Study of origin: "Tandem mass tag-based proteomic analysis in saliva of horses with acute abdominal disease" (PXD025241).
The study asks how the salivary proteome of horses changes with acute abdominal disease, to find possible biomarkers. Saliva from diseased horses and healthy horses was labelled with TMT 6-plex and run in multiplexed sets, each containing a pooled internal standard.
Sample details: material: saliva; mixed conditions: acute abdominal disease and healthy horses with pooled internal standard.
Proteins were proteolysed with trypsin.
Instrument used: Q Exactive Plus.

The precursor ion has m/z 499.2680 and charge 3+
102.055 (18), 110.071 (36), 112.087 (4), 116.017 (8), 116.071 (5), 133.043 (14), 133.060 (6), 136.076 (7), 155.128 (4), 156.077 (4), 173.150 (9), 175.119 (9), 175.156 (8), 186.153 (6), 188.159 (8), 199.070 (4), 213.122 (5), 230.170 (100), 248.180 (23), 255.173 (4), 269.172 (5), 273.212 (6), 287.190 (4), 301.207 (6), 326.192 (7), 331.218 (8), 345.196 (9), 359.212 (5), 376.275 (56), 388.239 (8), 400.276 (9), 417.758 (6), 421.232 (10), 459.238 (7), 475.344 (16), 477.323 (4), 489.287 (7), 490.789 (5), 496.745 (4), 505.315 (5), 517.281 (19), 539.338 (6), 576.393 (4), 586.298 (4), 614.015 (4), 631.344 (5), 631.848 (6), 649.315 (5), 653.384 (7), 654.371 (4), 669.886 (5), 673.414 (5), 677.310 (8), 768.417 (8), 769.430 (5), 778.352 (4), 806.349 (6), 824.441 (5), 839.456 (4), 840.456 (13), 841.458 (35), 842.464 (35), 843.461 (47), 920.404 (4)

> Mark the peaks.
102.055 [imm. E] | 133.043 [imm. C(cam)] | 230.170 [whole tag] | 331.218 [b1] | 376.275 [y1] | 388.239 [b2] | 475.344 [y2] | 489.287 [a3] | 517.281 [b3] | 576.393 [y3] | 649.315 [a4] | 673.414 [y4-17] | 677.310 [b4] | 806.349 [b5] | 920.404 [b6]

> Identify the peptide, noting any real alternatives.
- (+229.16)-TGEC(+57.02)ENTVK(+229.16), near certain